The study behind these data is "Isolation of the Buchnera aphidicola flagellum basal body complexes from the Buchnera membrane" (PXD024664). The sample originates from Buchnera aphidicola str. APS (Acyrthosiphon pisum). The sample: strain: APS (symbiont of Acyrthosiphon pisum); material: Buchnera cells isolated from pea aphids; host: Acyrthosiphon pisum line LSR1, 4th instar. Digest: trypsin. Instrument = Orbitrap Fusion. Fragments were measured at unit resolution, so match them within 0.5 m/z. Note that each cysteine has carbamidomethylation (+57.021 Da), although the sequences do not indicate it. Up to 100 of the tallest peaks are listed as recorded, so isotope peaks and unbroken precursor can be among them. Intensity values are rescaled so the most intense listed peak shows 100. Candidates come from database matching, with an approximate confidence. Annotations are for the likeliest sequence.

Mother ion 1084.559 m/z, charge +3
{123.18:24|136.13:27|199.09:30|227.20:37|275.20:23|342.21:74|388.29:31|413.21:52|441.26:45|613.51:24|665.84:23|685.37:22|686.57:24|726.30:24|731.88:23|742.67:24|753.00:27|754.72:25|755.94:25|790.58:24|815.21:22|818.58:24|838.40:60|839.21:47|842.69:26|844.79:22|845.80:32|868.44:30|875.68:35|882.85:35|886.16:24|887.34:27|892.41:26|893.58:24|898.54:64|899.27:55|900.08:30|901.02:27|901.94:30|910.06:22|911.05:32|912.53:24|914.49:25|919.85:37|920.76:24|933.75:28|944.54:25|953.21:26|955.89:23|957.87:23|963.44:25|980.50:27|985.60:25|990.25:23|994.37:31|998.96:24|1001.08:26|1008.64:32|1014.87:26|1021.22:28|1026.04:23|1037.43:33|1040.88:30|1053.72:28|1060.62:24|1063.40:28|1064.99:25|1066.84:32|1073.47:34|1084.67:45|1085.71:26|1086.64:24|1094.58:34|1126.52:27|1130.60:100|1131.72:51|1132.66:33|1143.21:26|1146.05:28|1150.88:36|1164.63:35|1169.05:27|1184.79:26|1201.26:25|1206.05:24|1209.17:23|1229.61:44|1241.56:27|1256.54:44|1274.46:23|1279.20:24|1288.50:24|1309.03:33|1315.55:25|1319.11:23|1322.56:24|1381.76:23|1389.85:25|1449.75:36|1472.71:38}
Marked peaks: 275.20 y2 | 388.29 y3 | 944.54 y8 | 1073.47 y9 | 1130.60 y10 | 1229.61 y11 | 1449.75 y13 | 875.68 y16++ | 1126.52 y21++ | 227.20 b2 | 342.21 b3 | 441.26 b4 | 685.37 b6 | 901.94 b17++ | 199.09 a2 | 136.13 imm(Y) | 1131.72 y10 iso1
Proposed peptide: LLDVPFTITDATTLTEAGYVGEDVENVIQK (0.90)
Modifications: none
Theoretical neutral mass: 3250.6497 Da
Share of listed intensity explained: 22%
Backbone bonds with an ion: 13 of 29
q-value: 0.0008
From protein: ATP-dependent Clp protease ATP-binding subunit ClpX (clpX, P57548)
Residues whose order the peaks leave open: P5-F6, T7-T9, D10-L14, T15-A17, G18-Y19, D23-V27, Q29-K30